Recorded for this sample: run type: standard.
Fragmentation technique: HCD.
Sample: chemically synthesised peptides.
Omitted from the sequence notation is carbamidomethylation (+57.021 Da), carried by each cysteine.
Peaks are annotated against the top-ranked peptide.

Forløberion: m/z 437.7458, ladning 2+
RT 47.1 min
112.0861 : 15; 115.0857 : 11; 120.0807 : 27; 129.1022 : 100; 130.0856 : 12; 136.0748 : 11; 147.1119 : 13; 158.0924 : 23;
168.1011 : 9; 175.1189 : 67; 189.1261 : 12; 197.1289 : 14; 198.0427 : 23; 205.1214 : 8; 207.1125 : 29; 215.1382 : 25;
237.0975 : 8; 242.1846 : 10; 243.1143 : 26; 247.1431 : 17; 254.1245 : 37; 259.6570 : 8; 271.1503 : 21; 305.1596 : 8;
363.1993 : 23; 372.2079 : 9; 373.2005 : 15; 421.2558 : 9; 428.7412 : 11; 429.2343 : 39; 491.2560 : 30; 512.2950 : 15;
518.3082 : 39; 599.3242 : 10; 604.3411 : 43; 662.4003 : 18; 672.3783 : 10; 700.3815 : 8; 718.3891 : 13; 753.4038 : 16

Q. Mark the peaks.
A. [(112.0861, "imm R-17"), (158.0924, "y1-17"), (175.1189, "y1"), (254.1245, "b2-17"), (271.1503, "b2"), (363.1993, "y3"), (372.2079, "y6-17^2"), (428.7412, "precursor-18^2"), (429.2343, "precursor-17^2"), (491.2560, "y4"), (512.2950, "b4"), (599.3242, "b5"), (604.3411, "y5"), (672.3783, "a6"), (700.3815, "b6")]

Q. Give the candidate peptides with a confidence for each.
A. NRLQSTR
P(correct): 0.98
Close rivals: none

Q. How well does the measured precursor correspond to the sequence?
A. The theoretical value, m/z 437.7463, yields a relative error of -1.2 ppm.

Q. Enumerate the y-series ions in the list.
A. y1, y3, y4 and y5.

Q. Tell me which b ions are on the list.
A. b2, b4, b5 and b6.